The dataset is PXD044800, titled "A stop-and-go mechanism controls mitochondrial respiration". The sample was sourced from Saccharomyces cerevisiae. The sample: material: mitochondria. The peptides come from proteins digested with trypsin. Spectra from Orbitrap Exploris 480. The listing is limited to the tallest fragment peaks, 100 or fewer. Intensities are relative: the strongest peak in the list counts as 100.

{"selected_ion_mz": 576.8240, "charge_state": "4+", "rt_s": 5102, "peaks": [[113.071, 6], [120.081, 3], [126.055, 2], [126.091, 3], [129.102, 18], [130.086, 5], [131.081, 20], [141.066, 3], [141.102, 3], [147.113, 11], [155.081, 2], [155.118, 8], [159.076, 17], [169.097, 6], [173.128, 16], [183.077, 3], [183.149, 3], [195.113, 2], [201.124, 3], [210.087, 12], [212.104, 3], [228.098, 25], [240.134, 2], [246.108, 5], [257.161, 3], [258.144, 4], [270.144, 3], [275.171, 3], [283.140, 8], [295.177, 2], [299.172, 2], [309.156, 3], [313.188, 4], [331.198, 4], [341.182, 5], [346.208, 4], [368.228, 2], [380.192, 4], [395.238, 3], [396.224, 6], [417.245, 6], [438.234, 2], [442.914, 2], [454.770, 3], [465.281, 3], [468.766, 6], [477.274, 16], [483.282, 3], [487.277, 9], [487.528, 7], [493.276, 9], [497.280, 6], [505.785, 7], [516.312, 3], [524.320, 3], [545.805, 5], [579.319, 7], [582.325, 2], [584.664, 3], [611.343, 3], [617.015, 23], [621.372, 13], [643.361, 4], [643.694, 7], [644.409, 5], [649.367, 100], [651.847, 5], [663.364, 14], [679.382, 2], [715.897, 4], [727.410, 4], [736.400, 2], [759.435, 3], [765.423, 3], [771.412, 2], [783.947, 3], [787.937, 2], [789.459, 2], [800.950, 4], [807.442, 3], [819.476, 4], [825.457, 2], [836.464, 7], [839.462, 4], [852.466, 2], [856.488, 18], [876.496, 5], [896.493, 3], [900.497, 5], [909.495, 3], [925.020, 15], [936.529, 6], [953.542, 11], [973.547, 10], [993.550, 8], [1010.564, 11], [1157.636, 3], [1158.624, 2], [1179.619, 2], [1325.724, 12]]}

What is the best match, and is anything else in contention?
ASSLPPNALKPAFGPPDKVAAQK, almost certain

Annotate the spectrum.
147.11: y(1) +K
275.17: y(2) +Q
346.21: y(3) +A
417.25: y(4) +A
516.31: y(5) +V
644.41: y(6) +K
759.44: y(7) +D
856.49: y(8) +P
953.54: y(9) +P
477.27: y(9) 2+
1010.56: y(10) +G
505.79: y(10) 2+
1157.64: y(11) +F
579.32: y(11) 2+
1325.72: y(13) +PA
663.36: y(13) 2+
727.41: y(14) 2+ +K
783.95: y(15) 2+ +L
819.48: y(16) 2+ +A
876.50: y(17) 2+ +N
584.66: y(17) 3+
925.02: y(18) 2+ +P
617.02: y(18) 3+
973.55: y(19) 2+ +P
649.37: y(19) 3+
159.08: b(2) +AS
246.11: b(3) +S
129.10: y(1)-H2O
130.09: y(1)-NH3
257.16: y(2)-H2O
258.14: y(2)-NH3
839.46: y(8)-NH3
141.07: b(2)-H2O
228.10: b(3)-H2O
341.18: b(4)-H2O
438.23: b(5)-H2O
715.90: b(15)-H2O 2+
131.08: a(2)
141.10: int PA-CO
155.08: int GP
169.10: int PA
173.13: int SL-CO
195.11: int PP
201.12: int SL
212.10: int PN
283.14: int PNA
299.17: int NAL
309.16: int PPN
380.19: int PPNA
396.22: int PNAL
493.28: int PPNAL
524.32: int PNALK
582.33: int PDKVAA
621.37: int PPNALK
120.08: imm. F

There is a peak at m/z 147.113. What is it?
The peak at m/z 147.113 comes from y(1), that is, the last residue (K), charge 1+.